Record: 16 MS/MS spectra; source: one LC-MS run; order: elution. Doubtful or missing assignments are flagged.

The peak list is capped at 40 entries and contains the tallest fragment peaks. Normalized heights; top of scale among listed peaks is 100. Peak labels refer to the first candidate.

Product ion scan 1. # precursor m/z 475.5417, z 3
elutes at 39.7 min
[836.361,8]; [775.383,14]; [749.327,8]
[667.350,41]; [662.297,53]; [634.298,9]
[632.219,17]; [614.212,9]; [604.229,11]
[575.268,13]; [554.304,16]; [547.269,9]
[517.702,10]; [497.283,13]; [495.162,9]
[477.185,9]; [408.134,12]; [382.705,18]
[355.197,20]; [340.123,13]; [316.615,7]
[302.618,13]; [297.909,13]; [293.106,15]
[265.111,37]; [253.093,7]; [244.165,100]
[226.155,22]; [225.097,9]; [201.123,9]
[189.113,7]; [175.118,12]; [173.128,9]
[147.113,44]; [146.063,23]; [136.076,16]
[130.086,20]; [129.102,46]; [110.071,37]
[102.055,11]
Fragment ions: 147.113 = y1+; 244.165 = y2+; 575.268 = y5+; 662.297 = y6+; 775.383 = y7+; 129.102 = y1-H2O+; 130.086 = y1-NH3+; 226.155 = y2-H2O+; 355.197 = y3-H2O+; 293.106 = b2-H2O+; 408.134 = b3-H2O+; 495.162 = b4-H2O+; 632.219 = b5-H2O+; 316.615 = b5-H2O++; 517.702 = b9-H2O++; 146.063 = a1+; 173.128 = int LS-CO; 201.123 = int LS; 225.097 = int SH; 253.093 = int HD; 340.123 = int HDS; 477.185 = int HDSH; 102.055 = imm(E); 110.071 = imm(H)
Best hit: [Acetyl]-MHDSHLSSDEPK
Match confidence: 40%
Also possible: other (60%)
Measured neutral mass: 1423.603 Da

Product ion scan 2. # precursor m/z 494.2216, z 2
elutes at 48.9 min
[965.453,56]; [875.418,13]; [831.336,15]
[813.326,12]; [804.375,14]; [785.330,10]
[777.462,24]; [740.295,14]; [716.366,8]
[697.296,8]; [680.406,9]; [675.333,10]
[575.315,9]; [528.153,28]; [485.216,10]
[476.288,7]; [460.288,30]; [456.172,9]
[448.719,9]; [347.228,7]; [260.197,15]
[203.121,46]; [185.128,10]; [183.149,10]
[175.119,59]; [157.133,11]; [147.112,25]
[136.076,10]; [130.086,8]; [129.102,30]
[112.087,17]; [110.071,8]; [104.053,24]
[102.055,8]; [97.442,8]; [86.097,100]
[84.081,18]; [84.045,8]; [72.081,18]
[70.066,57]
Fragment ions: no assignments
Best hit: not identified
Measured neutral mass: 986.429 Da

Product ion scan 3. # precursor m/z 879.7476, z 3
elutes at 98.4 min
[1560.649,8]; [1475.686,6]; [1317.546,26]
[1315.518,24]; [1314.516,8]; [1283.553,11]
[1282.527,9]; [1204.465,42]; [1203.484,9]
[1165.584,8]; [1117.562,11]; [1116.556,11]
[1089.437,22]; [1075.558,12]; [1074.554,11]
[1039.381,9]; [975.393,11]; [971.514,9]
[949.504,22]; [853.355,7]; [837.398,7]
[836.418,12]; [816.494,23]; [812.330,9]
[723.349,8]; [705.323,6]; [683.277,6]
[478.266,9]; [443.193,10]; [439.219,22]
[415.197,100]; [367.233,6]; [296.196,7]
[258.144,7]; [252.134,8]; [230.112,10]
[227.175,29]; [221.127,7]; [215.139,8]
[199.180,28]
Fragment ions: 439.219 = y3+; 812.330 = y6+; 975.393 = y7+; 1089.437 = y8+; 1204.465 = y9+; 1317.546 = y10+; 227.175 = b2+; 836.418 = b7+; 949.504 = b8+; 258.144 = y2-H2O+; 199.180 = a2+
Best hit: LLTQHENIKNEIDNYEEDYQ[Deamidated]K
Match confidence: 95%
Also possible: none found
Bonds covered: 9 of 20
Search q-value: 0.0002
Protein's organism: Mus musculus
Measured neutral mass: 2636.221 Da
Stretches of unproven order: T3-N7, K9-E11, E16-D18, Y19-K21

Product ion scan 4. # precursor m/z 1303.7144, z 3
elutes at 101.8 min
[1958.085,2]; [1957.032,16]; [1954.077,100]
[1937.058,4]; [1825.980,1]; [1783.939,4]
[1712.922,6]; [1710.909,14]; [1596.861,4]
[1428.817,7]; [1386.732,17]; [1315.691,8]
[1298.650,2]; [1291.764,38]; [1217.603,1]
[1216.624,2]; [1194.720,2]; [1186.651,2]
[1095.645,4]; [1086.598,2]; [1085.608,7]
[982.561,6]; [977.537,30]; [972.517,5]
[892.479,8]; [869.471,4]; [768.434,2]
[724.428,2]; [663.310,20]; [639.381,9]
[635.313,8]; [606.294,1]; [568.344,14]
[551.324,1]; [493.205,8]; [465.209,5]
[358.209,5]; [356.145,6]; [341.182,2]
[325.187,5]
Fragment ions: no assignments
Best hit: unidentified
Measured neutral mass: 3908.121 Da

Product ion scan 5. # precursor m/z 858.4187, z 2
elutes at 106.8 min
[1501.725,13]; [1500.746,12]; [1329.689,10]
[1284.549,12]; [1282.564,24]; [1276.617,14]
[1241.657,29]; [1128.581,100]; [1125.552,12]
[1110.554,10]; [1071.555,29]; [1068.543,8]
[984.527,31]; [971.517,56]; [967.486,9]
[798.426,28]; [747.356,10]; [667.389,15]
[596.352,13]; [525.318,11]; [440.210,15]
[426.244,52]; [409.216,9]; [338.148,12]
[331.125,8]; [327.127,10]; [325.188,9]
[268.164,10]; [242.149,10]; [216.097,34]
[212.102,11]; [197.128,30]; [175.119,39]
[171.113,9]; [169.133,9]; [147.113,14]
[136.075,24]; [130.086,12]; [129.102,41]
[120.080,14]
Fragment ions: 175.119 = y1+; 426.244 = y4+; 525.318 = y5+; 596.352 = y6+; 667.389 = y7+; 798.426 = y8+; 984.527 = y10+; 1071.555 = y11+; 1128.581 = y12+; 1241.657 = y13+; 1500.746 = y16+; 216.097 = b2+; 331.125 = b3+; 409.216 = y4-NH3+; 171.113 = int LG; 242.149 = int AAV; 325.188 = int AVGP
Best hit: SQN[Deamidated]GSLGSSVMAAVGPPR
Match confidence: 98%
Also possible: none found
Bonds covered: 12 of 17
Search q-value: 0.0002
Protein's organism: Mus musculus
Measured neutral mass: 1714.823 Da
Stretches of unproven order: S1-Q2, G4-S5, S9-V10, G15-P17

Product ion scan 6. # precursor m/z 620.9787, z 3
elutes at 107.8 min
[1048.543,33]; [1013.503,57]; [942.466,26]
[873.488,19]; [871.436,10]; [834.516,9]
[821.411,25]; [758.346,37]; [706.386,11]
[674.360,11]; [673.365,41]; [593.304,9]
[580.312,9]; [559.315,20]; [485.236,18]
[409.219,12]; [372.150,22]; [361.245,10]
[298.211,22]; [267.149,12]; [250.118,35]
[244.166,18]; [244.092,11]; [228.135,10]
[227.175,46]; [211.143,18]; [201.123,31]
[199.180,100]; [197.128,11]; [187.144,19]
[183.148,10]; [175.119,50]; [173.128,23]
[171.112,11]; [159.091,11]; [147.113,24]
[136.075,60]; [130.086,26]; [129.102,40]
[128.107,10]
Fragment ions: 175.119 = y1+; 559.315 = y5+; 673.365 = y6+; 873.488 = y8+; 372.150 = b3+; 485.236 = b4+; 580.312 = b5-H2O+
Best hit: [Acetyl]-SQNIITDSSSLNAEAIR
Match confidence: 35%
Also possible: other (65%)
Measured neutral mass: 1859.914 Da

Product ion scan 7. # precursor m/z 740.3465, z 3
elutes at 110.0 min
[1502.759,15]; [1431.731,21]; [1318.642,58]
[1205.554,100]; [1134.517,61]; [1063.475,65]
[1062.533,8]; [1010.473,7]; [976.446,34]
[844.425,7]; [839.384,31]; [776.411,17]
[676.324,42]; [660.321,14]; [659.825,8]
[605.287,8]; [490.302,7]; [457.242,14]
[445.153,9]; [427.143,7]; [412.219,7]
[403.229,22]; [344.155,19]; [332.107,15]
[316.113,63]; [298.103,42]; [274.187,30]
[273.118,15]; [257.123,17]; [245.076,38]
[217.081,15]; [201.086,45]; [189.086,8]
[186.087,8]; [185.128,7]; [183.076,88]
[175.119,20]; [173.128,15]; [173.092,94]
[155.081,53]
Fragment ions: 175.119 = y1+; 274.187 = y2+; 403.229 = y3+; 605.287 = y5+; 676.324 = y6+; 839.384 = y7+; 976.446 = y8+; 1063.475 = y9+; 1134.517 = y10+; 1205.554 = y11+; 1318.642 = y12+; 659.825 = y12++; 1431.731 = y13+; 1502.759 = y14+; 844.425 = y16++; 201.086 = b2+; 316.113 = b3+; 445.153 = b4+; 183.076 = b2-H2O+; 298.103 = b3-H2O+; 427.143 = b4-H2O+; 173.092 = a2+; 185.128 = int AL; 186.087 = int GQ; 189.086 = int ES-CO; 217.081 = int ES; 245.076 = int DE; 257.123 = int GQA; 273.118 = int SGQ; 332.107 = int DES; 344.155 = int SGQA
Best hit: [Acetyl]-SADESGQALLAASHYASDEVR
Match confidence: 90%
Also possible: none found
Bonds covered: 17 of 20
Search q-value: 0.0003
Protein's organism: Mus musculus
Measured neutral mass: 2218.018 Da
Stretches of unproven order: S1-A2, G6-Q7, S17-D18

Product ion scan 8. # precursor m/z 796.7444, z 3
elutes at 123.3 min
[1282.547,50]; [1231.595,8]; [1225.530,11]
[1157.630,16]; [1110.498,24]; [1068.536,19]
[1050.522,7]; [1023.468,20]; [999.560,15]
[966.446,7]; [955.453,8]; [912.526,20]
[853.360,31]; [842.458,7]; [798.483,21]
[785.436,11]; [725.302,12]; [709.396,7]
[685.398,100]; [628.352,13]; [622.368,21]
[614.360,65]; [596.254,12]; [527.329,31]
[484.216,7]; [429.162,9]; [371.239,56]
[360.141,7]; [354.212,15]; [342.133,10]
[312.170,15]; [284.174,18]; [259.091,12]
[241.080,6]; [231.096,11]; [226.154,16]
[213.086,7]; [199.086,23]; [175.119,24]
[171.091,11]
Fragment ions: 175.119 = y1+; 371.239 = y3+; 527.329 = y5+; 614.360 = y6+; 685.398 = y7+; 798.483 = y8+; 912.526 = y9+; 999.560 = y10+; 1157.630 = y12+; 259.091 = b2+; 360.141 = b3+; 955.453 = b8+; 1068.536 = b9+; 1231.595 = b10+; 354.212 = y3-NH3+; 241.080 = b2-H2O+; 342.133 = b3-H2O+; 429.162 = b4-H2O+; 1050.522 = b9-H2O+; 231.096 = a2+; 226.154 = int PK; 622.368 = int PKPWI; 785.436 = int PKPWIY
Best hit: [Acetyl]-SETSPKPWIYGTSNLASGVPVR
Match confidence: 85%
Also possible: other (15%)
Bonds covered: 13 of 21
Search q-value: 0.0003
Protein's organism: Mus musculus
Measured neutral mass: 2387.211 Da
Stretches of unproven order: S1-E2, S4-W8, G11-T12, G18-V19, P20-V21

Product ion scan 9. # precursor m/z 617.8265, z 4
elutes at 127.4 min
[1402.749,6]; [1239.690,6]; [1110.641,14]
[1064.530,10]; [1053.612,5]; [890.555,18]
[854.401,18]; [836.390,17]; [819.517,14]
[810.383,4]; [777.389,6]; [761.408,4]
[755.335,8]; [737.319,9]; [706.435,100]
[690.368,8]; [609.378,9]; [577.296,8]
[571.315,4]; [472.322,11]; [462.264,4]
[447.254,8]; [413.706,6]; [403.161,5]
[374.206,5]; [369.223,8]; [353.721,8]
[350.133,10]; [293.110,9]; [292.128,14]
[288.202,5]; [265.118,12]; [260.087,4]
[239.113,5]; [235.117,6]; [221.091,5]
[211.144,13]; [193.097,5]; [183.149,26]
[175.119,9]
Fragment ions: 175.119 = y1+; 288.202 = y2+; 472.322 = y4+; 706.435 = y6+; 353.721 = y6++
Best hit: TVSERSC[Carbamidomethyl]PGAVVLGNSFSFLALR selected as M+1
Match confidence: 55%
Also possible: other (45%)
Measured neutral mass: 2467.277 Da (M+1 peak)

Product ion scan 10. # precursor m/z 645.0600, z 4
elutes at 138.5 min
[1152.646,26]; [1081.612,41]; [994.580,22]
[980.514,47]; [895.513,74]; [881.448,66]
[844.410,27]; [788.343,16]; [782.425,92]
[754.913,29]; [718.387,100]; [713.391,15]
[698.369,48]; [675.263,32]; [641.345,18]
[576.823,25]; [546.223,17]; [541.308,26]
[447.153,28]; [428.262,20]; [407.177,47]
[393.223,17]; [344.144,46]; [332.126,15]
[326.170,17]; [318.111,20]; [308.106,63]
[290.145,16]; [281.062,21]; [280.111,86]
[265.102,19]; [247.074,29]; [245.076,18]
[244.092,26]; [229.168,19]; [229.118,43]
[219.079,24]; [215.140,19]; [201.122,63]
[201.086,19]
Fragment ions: no assignments
Best hit: no peptide assigned
Measured neutral mass: 2576.211 Da

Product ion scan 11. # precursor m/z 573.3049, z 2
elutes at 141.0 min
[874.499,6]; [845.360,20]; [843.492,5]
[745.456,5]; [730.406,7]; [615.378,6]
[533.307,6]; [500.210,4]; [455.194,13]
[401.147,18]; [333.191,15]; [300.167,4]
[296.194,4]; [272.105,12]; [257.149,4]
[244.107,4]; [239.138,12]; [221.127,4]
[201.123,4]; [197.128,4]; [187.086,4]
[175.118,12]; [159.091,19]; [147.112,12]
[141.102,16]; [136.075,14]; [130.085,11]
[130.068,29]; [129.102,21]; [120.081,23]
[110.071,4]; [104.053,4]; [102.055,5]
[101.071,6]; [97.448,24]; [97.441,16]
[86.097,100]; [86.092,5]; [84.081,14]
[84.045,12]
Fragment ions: 147.112 = y1+; 333.191 = y2+; 533.307 = y4+; 745.456 = y6+; 874.499 = y7+; 272.105 = b2+; 401.147 = b3+; 500.210 = b4+; 129.102 = y1-H2O+; 130.085 = y1-NH3+; 130.068 = a1+; 244.107 = a2+; 201.123 = int IS; 300.167 = int LW; 84.045 = imm(E-H2O); 84.081 = imm(K-NH3); 86.097 = imm(L/I); 102.055 = imm(E); 104.053 = imm(M); 159.091 = imm(W)
Best hit: [Delta:H(2)C(2)]-MNEVISLWK
Match confidence: 85%
Also possible: other (15%)
Bonds covered: 6 of 8
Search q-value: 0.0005
Protein's organism: Mus musculus
Measured neutral mass: 1144.595 Da
Stretches of unproven order: M1-N2, S6-L7

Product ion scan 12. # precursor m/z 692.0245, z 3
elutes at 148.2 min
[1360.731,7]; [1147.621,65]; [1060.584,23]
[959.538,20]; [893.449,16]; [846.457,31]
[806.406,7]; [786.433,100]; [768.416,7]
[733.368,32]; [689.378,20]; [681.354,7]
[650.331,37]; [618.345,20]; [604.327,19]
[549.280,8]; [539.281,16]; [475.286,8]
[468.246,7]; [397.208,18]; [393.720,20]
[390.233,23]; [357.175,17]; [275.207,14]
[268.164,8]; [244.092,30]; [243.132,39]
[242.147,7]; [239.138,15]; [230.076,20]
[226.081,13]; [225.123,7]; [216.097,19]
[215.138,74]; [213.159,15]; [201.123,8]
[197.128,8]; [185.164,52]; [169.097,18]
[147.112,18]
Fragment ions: 147.112 = y1+; 275.207 = y2+; 475.286 = y4+; 604.327 = y5+; 733.368 = y6+; 846.457 = y7+; 959.538 = y8+; 1060.584 = y9+; 1147.621 = y10+; 1360.731 = y12+; 242.147 = b2+; 357.175 = b3+; 225.123 = b2-NH3+
Best hit: LQN[Deamidated]ELDNVSTLLEEAEKK
Match confidence: 55%
Also possible: LQ[Deamidated]NELDNVSTLLEEAEKK (40%)
Localization is not certain.
Protein's organism: Mus musculus
Measured neutral mass: 2073.052 Da

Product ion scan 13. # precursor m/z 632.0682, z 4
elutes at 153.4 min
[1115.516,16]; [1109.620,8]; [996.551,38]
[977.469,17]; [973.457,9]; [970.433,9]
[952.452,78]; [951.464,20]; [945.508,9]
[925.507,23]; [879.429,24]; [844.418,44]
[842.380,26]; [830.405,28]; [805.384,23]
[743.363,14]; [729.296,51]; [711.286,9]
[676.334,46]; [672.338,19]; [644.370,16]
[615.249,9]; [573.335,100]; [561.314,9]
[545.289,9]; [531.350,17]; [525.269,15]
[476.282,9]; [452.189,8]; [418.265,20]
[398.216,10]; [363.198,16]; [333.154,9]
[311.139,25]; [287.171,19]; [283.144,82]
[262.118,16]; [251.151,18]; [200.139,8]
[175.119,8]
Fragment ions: 418.265 = y4+; 531.350 = y5+; 925.507 = y8+; 996.551 = y9+; 1109.620 = y10+; 452.189 = b4+; 615.249 = b5+; 729.296 = b6+; 842.380 = b7+; 970.433 = b8+; 711.286 = b6-H2O+; 333.154 = int NAF
Best hit: [Acetyl]-SNAHYNLQNAFNLAEQHLGLTK
Match confidence: 35%
Also possible: other (65%)
Measured neutral mass: 2524.244 Da

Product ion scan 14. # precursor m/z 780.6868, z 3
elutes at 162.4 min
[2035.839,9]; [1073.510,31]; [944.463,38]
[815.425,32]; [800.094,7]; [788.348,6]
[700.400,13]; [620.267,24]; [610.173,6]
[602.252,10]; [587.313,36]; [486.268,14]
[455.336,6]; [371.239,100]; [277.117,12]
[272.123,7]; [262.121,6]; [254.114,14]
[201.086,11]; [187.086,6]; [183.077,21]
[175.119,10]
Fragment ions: 175.119 = y1+; 371.239 = y3+; 486.268 = y4+; 587.313 = y5+; 700.400 = y6+; 815.425 = y7+; 944.463 = y8+; 1073.510 = y9+; 201.086 = b2+; 272.123 = b3+; 620.267 = b6+; 183.077 = b2-H2O+; 254.114 = b3-H2O+; 602.252 = b6-H2O+; 277.117 = int FE
Best hit: [Acetyl]-ASAFNSWFENAEEDLTDPVR
Match confidence: 90%
Also possible: none found
Bonds covered: 11 of 19
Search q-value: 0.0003
Protein's organism: Mus musculus
Measured neutral mass: 2339.039 Da
Stretches of unproven order: A1-S2, F4-S6, W7-A11, P18-V19

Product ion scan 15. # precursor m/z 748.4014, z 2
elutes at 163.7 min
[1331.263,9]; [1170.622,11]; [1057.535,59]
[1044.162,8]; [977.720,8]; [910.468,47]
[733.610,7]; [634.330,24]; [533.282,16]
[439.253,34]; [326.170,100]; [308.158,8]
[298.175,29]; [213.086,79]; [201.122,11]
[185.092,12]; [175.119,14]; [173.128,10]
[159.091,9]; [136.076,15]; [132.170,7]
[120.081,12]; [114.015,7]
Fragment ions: 175.119 = y1+; 533.282 = y4+; 634.330 = y5+; 910.468 = y7+; 1057.535 = y8+; 1170.622 = y9+; 213.086 = b2+; 326.170 = b3+; 439.253 = b4+; 308.158 = b3-H2O+; 185.092 = a2+; 298.175 = a3+; 120.081 = imm(F); 136.076 = imm(Y)
Best hit: [Delta:H(2)C(2)]-EGILFYITPNFR
Match confidence: 85%
Also possible: other (15%)
Bonds covered: 7 of 11
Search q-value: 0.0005
Protein's organism: Mus musculus
Measured neutral mass: 1494.788 Da
Stretches of unproven order: E1-G2, Y6-I7, P9-F11

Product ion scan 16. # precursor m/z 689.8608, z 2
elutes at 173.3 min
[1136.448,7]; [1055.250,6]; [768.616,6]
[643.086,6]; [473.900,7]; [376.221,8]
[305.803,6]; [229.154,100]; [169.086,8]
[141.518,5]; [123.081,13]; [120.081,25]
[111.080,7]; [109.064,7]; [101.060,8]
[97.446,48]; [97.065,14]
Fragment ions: 229.154 = y2+; 376.221 = y3+; 120.081 = imm(F)
Best hit: YSSFSGFLIFPL selected as M+1
Match confidence: 60%
Also possible: other (40%)
Measured neutral mass: 1377.707 Da (M+1 peak)

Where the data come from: This one is from Mus musculus. Experimental condition: material: whole brain lysate immunoprecipitate; treatment: anti-Gαo IP, GTPγS; dose: 100 µM nucleotide; extract: gel plug in-gel tryptic digest. The digestion used trypsin. Instrument used: Q Exactive Plus. Fragmentation used: HCD.